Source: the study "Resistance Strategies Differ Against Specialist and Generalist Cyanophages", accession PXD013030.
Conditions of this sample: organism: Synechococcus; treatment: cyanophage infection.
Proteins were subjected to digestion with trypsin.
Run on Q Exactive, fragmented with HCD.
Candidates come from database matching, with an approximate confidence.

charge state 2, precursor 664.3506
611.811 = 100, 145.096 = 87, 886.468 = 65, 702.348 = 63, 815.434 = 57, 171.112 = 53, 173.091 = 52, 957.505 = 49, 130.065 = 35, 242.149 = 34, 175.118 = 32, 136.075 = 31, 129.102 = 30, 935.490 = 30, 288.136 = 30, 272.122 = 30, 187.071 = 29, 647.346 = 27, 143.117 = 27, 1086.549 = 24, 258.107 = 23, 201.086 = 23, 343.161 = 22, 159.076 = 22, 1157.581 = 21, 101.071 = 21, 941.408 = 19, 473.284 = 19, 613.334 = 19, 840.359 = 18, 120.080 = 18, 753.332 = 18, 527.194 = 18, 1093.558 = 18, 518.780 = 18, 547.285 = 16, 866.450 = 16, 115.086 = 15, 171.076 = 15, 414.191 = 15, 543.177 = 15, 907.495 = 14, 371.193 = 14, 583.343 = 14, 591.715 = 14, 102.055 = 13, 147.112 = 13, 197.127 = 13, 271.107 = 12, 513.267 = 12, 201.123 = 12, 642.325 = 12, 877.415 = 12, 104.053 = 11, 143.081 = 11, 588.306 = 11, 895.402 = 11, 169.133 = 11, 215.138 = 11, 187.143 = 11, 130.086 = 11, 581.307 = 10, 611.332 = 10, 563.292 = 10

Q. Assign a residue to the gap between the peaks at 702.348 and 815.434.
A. The distance between the peaks is 113.086, which fits the residue mass of leucine or isoleucine (L/I), 113.084.

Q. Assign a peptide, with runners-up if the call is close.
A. VAAEAAINDGQLR
Match probability: 0.99
Could also be: nothing close

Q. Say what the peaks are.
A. {"101.071": "Imm-Q", "102.055": "Imm-E", "143.117": "a(2)", "171.112": "b(2)", "175.118": "y(1)", "242.149": "b(3)", "272.122": "internal AAE", "343.161": "y(6)-17^2+", "371.193": "b(4)", "473.284": "y(4)", "513.267": "b(6)", "588.306": "y(5)", "702.348": "y(6)", "815.434": "y(7)", "886.468": "y(8)", "895.402": "b(10)-17", "957.505": "y(9)", "1086.549": "y(10)", "1157.581": "y(11)"}

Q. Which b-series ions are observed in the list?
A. b2, b3, b4 and b6.

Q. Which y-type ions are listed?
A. y1, y4, y5, y6, y7, y8, y9, y10 and y11.

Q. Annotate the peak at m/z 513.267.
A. Ion b(6) is the peak at m/z 513.267: the first 6 residues (VAAEAA), charge 1+.